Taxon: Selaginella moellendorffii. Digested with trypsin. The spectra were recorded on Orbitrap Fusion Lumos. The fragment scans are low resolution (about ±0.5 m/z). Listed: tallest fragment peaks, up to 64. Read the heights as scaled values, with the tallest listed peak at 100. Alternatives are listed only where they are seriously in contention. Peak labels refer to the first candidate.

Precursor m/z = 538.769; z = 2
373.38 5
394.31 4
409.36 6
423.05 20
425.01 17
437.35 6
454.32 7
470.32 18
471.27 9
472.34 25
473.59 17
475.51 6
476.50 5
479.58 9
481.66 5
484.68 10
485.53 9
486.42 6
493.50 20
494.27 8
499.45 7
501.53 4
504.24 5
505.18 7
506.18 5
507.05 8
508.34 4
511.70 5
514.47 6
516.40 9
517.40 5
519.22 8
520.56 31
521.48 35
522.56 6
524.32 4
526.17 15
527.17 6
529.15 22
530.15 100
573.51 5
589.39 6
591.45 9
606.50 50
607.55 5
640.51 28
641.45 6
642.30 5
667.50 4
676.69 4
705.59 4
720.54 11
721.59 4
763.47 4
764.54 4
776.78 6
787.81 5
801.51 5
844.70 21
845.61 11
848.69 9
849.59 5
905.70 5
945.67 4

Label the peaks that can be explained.
- 470.32: y4
- 640.51: y6 +GL
- 844.70: y8 +GF
- 423.05: y8^2
- 945.67: y9 +T
- 437.35: b4
- 801.51: b8
- 589.39: b6-18
- 409.36: a4
- 530.15: precursor-18^2
- 641.45: y6 isotope
- 845.61: y8 isotope

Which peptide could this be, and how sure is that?
MTGFGLGHTR
ID confidence: 99%
Runners-up: n/a

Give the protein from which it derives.
ATP synthase subunit alpha (atp1, F2YIA2), residues 16 to 25.

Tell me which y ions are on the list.
y4, y6, y8 and y9.